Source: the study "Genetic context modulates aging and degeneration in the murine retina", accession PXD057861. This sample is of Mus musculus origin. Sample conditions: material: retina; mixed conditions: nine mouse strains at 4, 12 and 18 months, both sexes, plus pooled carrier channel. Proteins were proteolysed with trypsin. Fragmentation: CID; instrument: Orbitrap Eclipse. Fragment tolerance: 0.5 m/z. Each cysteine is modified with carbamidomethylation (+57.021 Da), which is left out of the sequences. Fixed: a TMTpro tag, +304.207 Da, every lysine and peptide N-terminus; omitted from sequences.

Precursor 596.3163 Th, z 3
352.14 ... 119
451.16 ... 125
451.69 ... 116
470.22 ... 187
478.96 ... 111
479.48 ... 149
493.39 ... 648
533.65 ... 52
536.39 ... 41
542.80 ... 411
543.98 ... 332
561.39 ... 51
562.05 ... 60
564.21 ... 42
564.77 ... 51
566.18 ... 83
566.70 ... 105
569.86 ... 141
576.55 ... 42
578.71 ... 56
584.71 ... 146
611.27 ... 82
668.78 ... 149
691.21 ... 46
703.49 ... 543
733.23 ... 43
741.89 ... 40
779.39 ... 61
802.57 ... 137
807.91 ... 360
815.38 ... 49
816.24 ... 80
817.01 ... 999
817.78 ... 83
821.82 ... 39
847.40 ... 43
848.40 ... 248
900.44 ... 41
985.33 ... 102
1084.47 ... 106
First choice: GQENDHVHDK
Conf.: very high
Backbone bonds with an ion: 7 of 9 | Neutral mass: 1785.927 Da
Fragment assignments: 493.39: b6 2+; 703.49: y3; 542.80: b7 2+; 848.40: b5; 470.22: y5 2+; 668.78: b9 2+; 584.71: y7 2+; 802.57: y4; 451.16: y1; 352.14: y3 2+ or y6 3+; 1084.47: b7; 985.33: b6; 566.18: y2; 611.27: b8 2+; 733.23: b4